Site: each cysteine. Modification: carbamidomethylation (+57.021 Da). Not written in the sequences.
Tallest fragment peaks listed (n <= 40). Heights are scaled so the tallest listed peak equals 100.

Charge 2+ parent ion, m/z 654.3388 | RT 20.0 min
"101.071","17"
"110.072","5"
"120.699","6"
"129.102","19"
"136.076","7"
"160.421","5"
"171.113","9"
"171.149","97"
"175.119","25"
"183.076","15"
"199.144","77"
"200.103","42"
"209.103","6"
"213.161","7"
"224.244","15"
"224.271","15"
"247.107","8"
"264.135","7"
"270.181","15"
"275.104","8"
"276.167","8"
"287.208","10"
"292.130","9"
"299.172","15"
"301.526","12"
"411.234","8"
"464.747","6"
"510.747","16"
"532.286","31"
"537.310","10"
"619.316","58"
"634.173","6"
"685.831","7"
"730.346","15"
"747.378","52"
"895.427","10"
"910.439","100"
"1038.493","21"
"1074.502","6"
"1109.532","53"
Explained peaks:
101.071  Q immonium
136.076  Y immonium
171.113  int(VA)
171.149  a_2+
175.119  y_1+
199.144  b_2+
200.103  int(AQ)
264.135  int(QY-CO)
270.181  b_3+
276.167  y_2+
292.130  int(QY)
299.172  int(VAQ)
510.747  y_9-H2O++
532.286  y_5+
619.316  y_6+
730.346  y_7-NH3+
747.378  y_7+
910.439  y_8+
1038.493  y_9+
1109.532  y_10+
Suggested sequence: VVAQYQSGAQTR
Probability: 0.99
PTMs: none
Molecular formula: C55H90N18O19
Calculated monoisotopic mass: 1306.6630 Da
Bonds covered: 8 of 11
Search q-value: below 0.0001
Protein match: Molybdopterin oxidoreductase family protein (OGH68_11240, A0ABY6I8A7)
Protein positions: 596-607
Species: Streptomyces peucetius
Precursor neutral mass: 1306.663 Da
Residues whose order the peaks leave open: G8-Q10

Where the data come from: The biological source of the sample is Streptomyces peucetius subsp. caesius. The protein sample was treated with trypsin for digestion. Instrument: Q Exactive HF (fragmentation by HCD).